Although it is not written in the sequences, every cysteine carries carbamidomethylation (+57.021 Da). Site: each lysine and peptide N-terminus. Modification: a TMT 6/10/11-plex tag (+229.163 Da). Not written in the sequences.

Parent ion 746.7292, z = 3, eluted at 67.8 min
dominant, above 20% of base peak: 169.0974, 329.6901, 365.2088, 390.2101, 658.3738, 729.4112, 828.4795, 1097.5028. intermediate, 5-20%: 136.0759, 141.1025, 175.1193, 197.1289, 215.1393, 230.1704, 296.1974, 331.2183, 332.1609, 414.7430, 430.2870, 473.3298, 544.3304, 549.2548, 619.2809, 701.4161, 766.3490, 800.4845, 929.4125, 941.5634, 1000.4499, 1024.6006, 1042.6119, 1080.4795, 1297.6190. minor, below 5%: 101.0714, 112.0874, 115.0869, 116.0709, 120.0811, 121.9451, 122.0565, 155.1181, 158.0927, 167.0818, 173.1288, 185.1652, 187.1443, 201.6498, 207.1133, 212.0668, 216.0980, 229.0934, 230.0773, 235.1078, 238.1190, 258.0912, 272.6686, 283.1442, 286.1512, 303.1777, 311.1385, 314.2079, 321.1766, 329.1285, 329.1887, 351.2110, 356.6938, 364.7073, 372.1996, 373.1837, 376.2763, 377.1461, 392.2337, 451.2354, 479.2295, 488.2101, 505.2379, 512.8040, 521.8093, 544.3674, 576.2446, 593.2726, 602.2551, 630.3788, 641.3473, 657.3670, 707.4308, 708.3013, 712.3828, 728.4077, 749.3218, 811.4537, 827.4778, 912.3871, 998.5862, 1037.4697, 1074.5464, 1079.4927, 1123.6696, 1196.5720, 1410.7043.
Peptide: TVNNAVITVPAYFNDSQR (99%)
Precursor error: +0.6 ppm
Bond coverage: 17 of 17
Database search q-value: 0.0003
Matched peaks:
y1 175.1193
y2 303.1777
y3 390.2101
y4 505.2379
y5 619.2809
y6 766.3490
y7 929.4125
y8 1000.4499
y9 1097.5028
y9++ 549.2548
y10 1196.5720
y11 1297.6190
y12 1410.7043
b1 331.2183
b2 430.2870
b3 544.3304
b4 658.3738
b5 729.4112
b6 828.4795
b7 941.5634
b8 1042.6119
y1-NH3 158.0927
y2-NH3 286.1512
y3-H2O 372.1996
y3-NH3 373.1837
y4-NH3 488.2101
y5-NH3 602.2551
y6-NH3 749.3218
y7-NH3 912.3871
y9-H2O 1079.4927
y9-NH3 1080.4795
b4-NH3 641.3473
b5-NH3 712.3828
b6-NH3 811.4537
b8-H2O 1024.6006
b9-H2O 1123.6696
a4 630.3788
a5 701.4161
a6 800.4845
internal-PA-CO 141.1025
internal-PA 169.0974
internal-IT-CO 187.1443
internal-VP 197.1289
internal-AY-CO 207.1133
internal-IT 215.1393
internal-SQ 216.0980
internal-NN 229.0934
internal-ND 230.0773
internal-AY 235.1078
internal-YF-CO 283.1442
internal-VIT-H2O 296.1974
internal-YF 311.1385
internal-VIT 314.2079
internal-PAY 332.1609
internal-FND 377.1461
internal-PAYF 479.2295
internal-PAYFN 593.2726
internal-PAYFND 708.3013
imm. Q 101.0714
imm. R-NH3 112.0874
imm. F 120.0811
imm. Y 136.0759
whole tag 230.1704

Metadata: This sample is of Oreochromis niloticus niloticus origin. Sample conditions: fraction: 5. Protease used: trypsin. Note that the data were acquired on Q Exactive with HCD fragmentation.